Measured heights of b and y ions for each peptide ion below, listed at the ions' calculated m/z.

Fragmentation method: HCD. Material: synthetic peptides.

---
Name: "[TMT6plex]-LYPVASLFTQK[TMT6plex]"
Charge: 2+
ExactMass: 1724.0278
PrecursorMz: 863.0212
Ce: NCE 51
mz_values: [343.254, 376.276, 504.334, 506.318, 603.370, 605.382, 702.439, 752.450, 773.476, 860.508]
intensity_values: [999, 180, 70, 420, 50, 70, 70, 30, 40, 20]
assignment: ["b1+", "y1+", "y2+", "b2+", "b3+", "y3+", "b4+", "y4+", "b5+", "b6+"]

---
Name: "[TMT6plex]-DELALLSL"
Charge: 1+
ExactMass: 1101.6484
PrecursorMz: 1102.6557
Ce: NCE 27
mz_values: [345.197, 474.240, 587.324, 658.361, 771.445, 884.529, 971.561]
intensity_values: [80, 150, 280, 579, 959, 999, 330]
assignment: ["b1+", "b2+", "b3+", "b4+", "b5+", "b6+", "b7+"]

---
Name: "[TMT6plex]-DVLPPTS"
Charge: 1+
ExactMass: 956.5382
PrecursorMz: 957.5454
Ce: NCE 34
mz_values: [207.098, 304.150, 345.197, 401.203, 444.266, 514.287, 557.350, 654.402, 852.503]
intensity_values: [30, 220, 659, 749, 999, 10, 849, 70, 10]
assignment: ["y2+", "y3+", "b1+", "y4+", "b2+", "y5+", "b3+", "b4+", "b6+"]

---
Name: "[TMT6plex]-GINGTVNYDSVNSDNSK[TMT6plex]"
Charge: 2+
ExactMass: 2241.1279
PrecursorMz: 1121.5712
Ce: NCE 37
mz_values: [287.192, 376.276, 400.276, 463.308, 514.319, 571.340, 577.351, 672.388, 692.378, 771.456, 779.410, 885.499, 893.453, 992.521, 1048.562, 1079.553, 1163.589, 1194.580, 1250.621, 1349.690, 1357.643, 1463.733, 1471.686, 1570.755, 1665.792, 1779.835]
intensity_values: [999, 629, 500, 509, 529, 430, 839, 809, 170, 340, 250, 440, 350, 110, 120, 320, 450, 130, 150, 40, 80, 40, 90, 30, 40, 20]
assignment: ["b1+", "y1+", "b2+", "y2+", "b3+", "b4+", "y3+", "b5+", "y4+", "b6+", "y5+", "b7+", "y6+", "y7+", "b8+", "y8+", "b9+", "y9+", "b10+", "b11+", "y10+", "b12+", "y11+", "y12+", "b14+", "b15+"]

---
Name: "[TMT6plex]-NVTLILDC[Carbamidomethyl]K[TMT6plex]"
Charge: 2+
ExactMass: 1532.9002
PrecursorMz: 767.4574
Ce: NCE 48
mz_values: [344.213, 376.276, 443.282, 536.306, 544.329, 651.333, 657.413, 764.417, 770.497, 877.501, 990.586]
intensity_values: [999, 140, 450, 360, 729, 100, 320, 110, 100, 40, 30]
assignment: ["b1+", "y1+", "b2+", "y2+", "b3+", "y3+", "b4+", "y4+", "b5+", "y5+", "y6+"]

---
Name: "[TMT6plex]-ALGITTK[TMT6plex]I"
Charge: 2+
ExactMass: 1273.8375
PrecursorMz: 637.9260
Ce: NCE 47
mz_values: [301.207, 414.291, 431.284, 471.313, 489.360, 584.397, 590.407, 685.445, 691.455, 786.492, 804.539, 861.561]
intensity_values: [999, 340, 10, 709, 180, 190, 110, 90, 110, 30, 50, 50]
assignment: ["b1+", "b2+", "y6++", "b3+", "y2+", "b4+", "y3+", "b5+", "y4+", "b6+", "y5+", "y6+"]

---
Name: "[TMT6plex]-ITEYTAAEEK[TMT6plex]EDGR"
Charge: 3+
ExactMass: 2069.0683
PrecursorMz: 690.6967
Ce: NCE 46
mz_values: [175.119, 232.140, 343.254, 347.167, 417.238, 444.302, 476.210, 481.759, 573.345, 736.408, 833.468, 837.456, 864.418, 908.493, 962.510, 979.530, 1091.553, 1162.590, 1334.675]
intensity_values: [240, 999, 240, 120, 30, 140, 30, 30, 370, 140, 20, 80, 30, 50, 20, 30, 20, 20, 20]
assignment: ["y1+", "y2+", "b1+", "y3+", "y5++", "b2+", "y4+", "y6++", "b3+", "b4+", "y5+", "b5+", "y13++", "b6+", "y6+", "b7+", "y7+", "y8+", "y10+"]

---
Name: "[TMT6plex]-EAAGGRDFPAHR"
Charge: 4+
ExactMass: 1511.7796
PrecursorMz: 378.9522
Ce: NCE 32
mz_values: [156.593, 175.119, 240.638, 312.178, 359.213, 383.215, 430.250, 443.733, 478.246, 480.268, 501.287, 506.757, 517.267, 542.276, 565.793, 577.794, 601.312, 627.336, 742.363]
intensity_values: [30, 290, 50, 210, 210, 250, 300, 999, 30, 130, 50, 160, 360, 70, 10, 20, 20, 40, 20]
assignment: ["y2++", "y1+", "y4++", "y2+", "b1+", "y3+", "b2+", "b7++", "y8++", "y4+", "b3+", "y9++", "b8++", "y10++", "b9++", "y11++", "b10++", "y5+", "y6+"]

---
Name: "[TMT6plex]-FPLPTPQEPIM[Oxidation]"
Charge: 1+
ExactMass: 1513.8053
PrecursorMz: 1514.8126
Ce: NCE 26
mz_values: [166.053, 376.190, 377.239, 474.291, 505.233, 587.375, 684.428, 730.344, 785.476, 928.444, 1010.587, 1041.529, 1138.581, 1139.630, 1236.683, 1349.767]
intensity_values: [10, 80, 110, 20, 20, 430, 20, 340, 819, 490, 180, 10, 879, 999, 30, 420]
assignment: ["y1+", "y3+", "b1+", "b2+", "y4+", "b3+", "b4+", "y6+", "b5+", "y8+", "b7+", "y9+", "y10+", "b8+", "b9+", "b10+"]

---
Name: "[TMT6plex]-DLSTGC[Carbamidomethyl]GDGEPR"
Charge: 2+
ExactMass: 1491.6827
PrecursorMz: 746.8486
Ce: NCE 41
mz_values: [175.119, 272.172, 345.197, 458.236, 545.313, 630.284, 646.361, 703.382, 847.336, 863.413, 920.435, 948.384, 1035.461, 1092.483, 1148.500, 1221.526, 1318.578]
intensity_values: [310, 999, 490, 460, 150, 20, 110, 70, 40, 50, 20, 50, 260, 90, 170, 100, 40]
assignment: ["y1+", "y2+", "b1+", "y4+", "b3+", "y6+", "b4+", "b5+", "y8+", "b6+", "b7+", "y9+", "b8+", "b9+", "y11+", "b10+", "b11+"]

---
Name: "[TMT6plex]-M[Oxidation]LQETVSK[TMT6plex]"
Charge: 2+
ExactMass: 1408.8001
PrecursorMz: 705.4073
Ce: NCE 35
mz_values: [376.276, 377.206, 463.308, 490.290, 562.376, 618.348, 663.424, 747.391, 792.466, 848.439, 920.525, 947.507, 1033.609]
intensity_values: [679, 569, 999, 140, 460, 120, 679, 70, 380, 60, 300, 40, 290]
assignment: ["y1+", "b1+", "y2+", "b2+", "y3+", "b3+", "y4+", "b4+", "y5+", "b5+", "y6+", "b6+", "y7+"]

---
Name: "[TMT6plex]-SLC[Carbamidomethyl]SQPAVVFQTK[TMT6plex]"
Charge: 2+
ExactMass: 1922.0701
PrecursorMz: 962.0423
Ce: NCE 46
mz_values: [317.202, 376.276, 430.286, 477.323, 590.317, 605.382, 677.349, 752.450, 805.408, 851.519, 902.460, 973.497, 1072.566]
intensity_values: [999, 480, 509, 290, 519, 120, 250, 130, 440, 70, 40, 110, 40]
assignment: ["b1+", "y1+", "b2+", "y2+", "b3+", "y3+", "b4+", "y4+", "b5+", "y5+", "b6+", "b7+", "b8+"]